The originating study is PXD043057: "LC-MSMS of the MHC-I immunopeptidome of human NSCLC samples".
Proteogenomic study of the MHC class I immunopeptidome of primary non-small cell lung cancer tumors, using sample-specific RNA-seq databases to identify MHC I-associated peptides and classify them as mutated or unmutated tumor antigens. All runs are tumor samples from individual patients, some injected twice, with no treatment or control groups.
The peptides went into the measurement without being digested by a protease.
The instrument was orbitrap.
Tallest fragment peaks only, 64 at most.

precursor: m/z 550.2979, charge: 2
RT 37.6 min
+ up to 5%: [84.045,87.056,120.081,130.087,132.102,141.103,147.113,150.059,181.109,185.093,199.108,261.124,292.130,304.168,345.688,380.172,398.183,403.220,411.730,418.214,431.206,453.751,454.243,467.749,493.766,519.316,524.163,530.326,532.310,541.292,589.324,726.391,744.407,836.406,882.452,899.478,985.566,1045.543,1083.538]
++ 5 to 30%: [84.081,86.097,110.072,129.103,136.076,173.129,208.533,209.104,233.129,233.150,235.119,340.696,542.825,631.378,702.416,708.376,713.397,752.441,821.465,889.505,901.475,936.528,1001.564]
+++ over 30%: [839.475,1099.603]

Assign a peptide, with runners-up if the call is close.
YPHAVGKNTL
Confidence: 99%

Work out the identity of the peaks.
132.102 [y1]; 233.150 [y2]; 532.310 [y5]; 631.378 [y6]; 702.416 [y7]; 839.475 [y8]; 936.528 [y9]; 261.124 [b2]; 398.183 [b3]; 821.465 [y8-H2O]; 411.730 [y8-NH3 2+]; 380.172 [b3-H2O]; 233.129 [a2]; 541.292 [precursor-H2O 2+]; 181.109 [int. HA-CO]; 209.104 [int. HA]; 235.119 [int. PH]; 84.081 [imm(K-NH3)]; 86.097 [imm(L/I)]; 87.056 [imm(N)]; 110.072 [imm(H)]; 136.076 [imm(Y)]

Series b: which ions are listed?
b2 and b3.